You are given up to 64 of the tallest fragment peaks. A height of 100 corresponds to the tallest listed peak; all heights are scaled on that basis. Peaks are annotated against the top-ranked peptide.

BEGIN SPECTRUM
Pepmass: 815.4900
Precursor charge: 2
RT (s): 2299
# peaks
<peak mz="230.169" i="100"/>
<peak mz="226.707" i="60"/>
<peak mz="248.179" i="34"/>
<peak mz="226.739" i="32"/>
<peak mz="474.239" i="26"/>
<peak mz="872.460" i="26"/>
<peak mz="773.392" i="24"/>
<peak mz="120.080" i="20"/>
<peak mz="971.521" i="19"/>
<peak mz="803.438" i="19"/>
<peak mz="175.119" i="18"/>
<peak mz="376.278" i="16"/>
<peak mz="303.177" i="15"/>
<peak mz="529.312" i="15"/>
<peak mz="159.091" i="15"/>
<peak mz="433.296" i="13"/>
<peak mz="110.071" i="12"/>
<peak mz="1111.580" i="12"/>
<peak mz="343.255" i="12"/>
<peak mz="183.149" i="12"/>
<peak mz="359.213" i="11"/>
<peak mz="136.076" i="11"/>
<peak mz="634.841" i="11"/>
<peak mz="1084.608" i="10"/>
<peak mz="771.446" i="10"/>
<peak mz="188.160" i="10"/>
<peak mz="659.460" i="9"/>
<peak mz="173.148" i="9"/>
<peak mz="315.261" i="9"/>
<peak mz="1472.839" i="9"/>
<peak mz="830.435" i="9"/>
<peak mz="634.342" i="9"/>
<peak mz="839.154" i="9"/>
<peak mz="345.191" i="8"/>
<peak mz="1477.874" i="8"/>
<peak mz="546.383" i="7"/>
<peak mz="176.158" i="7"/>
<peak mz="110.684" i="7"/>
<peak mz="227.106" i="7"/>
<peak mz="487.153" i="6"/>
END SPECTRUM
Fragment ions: 376.278 (y1), 433.296 (y2), 546.383 (y3), 659.460 (y4), 359.213 (b1), 474.239 (b2), 773.392 (b5), 872.460 (b6), 971.521 (b7), 1084.608 (b8), 230.169 (intact tag)
Potential peptides:
#1 [TMT6plex]-EDIGEVVLLGK[TMT6plex] (0.99)
Mods: a TMT 6/10/11-plex tag on the N-terminus and a TMT 6/10/11-plex tag on K11
Monoisotopic mass: 1628.9755 Da
Precursor mass error: -6.1 ppm
Backbone bonds with an ion: 8 of 10

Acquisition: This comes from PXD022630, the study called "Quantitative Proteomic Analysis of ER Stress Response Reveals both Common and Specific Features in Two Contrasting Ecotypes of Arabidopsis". This sample is of Arabidopsis thaliana origin. Sample conditions: material: whole seedlings. Enzyme: trypsin. Spectra were recorded on Q Exactive using HCD fragmentation.